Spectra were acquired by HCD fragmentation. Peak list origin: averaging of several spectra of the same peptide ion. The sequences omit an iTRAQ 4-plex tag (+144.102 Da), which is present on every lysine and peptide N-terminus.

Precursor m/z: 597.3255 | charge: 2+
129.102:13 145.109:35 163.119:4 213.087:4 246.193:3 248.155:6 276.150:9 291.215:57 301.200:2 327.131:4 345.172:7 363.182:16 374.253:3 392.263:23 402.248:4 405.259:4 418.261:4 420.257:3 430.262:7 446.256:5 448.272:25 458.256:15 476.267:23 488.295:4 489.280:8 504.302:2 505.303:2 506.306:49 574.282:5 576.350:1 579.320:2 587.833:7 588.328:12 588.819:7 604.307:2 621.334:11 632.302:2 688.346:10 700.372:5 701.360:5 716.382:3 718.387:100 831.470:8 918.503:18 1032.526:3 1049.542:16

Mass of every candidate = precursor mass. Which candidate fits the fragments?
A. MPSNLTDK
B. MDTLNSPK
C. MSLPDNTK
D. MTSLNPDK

Select C (MSLPDNTK).

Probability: 0.99
Identified fragments:
m/z 145.109: tag ion
m/z 213.087: internal PD
m/z 248.155: a(1)
m/z 276.150: b(1)
m/z 291.215: y(1)
m/z 327.131: internal PDN
m/z 345.172: b(2)-H2O
m/z 363.182: b(2)
m/z 374.253: y(2)-H2O
m/z 392.263: y(2)
m/z 448.272: a(3)
m/z 458.256: b(3)-H2O
m/z 476.267: b(3)
m/z 488.295: y(3)-H2O
m/z 489.280: y(3)-NH3
m/z 506.306: y(3)
m/z 588.819: precursor-NH3++
m/z 604.307: y(4)-NH3
m/z 621.334: y(4)
m/z 688.346: b(5)
m/z 700.372: y(5)-H2O
m/z 701.360: y(5)-NH3
m/z 718.387: y(5)
m/z 831.470: y(6)
m/z 918.503: y(7)